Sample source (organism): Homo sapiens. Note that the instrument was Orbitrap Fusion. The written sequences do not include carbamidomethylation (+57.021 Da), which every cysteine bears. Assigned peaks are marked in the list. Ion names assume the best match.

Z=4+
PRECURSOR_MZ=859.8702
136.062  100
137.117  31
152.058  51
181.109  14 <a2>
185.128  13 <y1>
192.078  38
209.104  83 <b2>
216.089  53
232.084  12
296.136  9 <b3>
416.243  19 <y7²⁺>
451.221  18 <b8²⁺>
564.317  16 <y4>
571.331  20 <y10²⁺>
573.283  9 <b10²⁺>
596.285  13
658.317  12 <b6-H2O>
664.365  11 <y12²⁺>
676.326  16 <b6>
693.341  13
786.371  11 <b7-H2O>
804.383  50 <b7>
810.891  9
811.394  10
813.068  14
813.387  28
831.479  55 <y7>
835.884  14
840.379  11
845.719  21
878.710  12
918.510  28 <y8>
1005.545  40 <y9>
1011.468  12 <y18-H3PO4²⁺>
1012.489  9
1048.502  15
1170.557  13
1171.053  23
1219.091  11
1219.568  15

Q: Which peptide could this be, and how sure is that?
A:
1. AHSEK(+8)DQPPFGDS(ph)DDS(ph)VEADK(+8)SSPGIHLER(+10), probability 0.99

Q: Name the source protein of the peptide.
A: Mediator of DNA damage checkpoint protein 1 (MDC1, Q14676), residues 483 to 512.

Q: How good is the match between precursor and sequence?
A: The calculated m/z is 859.8699, so the error is +0.4 ppm.

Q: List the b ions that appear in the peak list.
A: b2, b3, b6, b7, b8 and b10.

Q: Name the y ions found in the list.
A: y1, y4, y7, y8, y9, y10 and y12.